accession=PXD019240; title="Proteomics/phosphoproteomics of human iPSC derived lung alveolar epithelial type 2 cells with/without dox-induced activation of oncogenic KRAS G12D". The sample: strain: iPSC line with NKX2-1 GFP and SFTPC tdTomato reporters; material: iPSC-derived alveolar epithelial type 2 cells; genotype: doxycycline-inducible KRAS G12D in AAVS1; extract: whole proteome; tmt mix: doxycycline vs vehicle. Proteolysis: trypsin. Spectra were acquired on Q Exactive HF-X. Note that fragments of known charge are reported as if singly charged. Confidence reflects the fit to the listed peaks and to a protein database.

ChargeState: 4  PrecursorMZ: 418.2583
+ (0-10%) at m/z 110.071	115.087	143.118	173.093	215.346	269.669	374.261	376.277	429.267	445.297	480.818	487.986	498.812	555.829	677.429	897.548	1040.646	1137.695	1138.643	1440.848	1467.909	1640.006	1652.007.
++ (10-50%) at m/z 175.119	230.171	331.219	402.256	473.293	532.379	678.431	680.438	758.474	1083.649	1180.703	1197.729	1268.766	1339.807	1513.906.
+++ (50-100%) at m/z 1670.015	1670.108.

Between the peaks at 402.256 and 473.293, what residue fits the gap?
It works out to 71.037, which fits alanine (A) (residue mass 71.037).

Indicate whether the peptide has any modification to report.
Yes. Reportable: a TMT 6/10/11-plex tag on the N-terminus and a TMT 6/10/11-plex tag on K10.

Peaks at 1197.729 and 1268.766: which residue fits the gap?
It works out to 71.037, which fits alanine (A) (residue mass 71.037).

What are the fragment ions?
175.12 [y1+ +R]; 532.38 [y2+ +K(tmt)]; 758.47 [y4+ +PE]; 1197.73 [y8+]; 1268.77 [y9+ +A]; 1339.81 [y10+ +A]; 331.22 [b1+ +(tmt)-T]; 402.26 [b2+ +A]; 473.29 [b3+ +A]; 1138.64 [b9+]; 897.55 [y5-NH3+]; 498.81 [y6-NH3++]; 1083.65 [y7-NH3+]; 1180.70 [y8-NH3+]; 374.26 [a2+]; 445.30 [a3+]; 1670.02 [prec+]; 230.17 [cleaved tag]

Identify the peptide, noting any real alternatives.
(tmt)-TAAPSVRPEK(tmt)R [99%]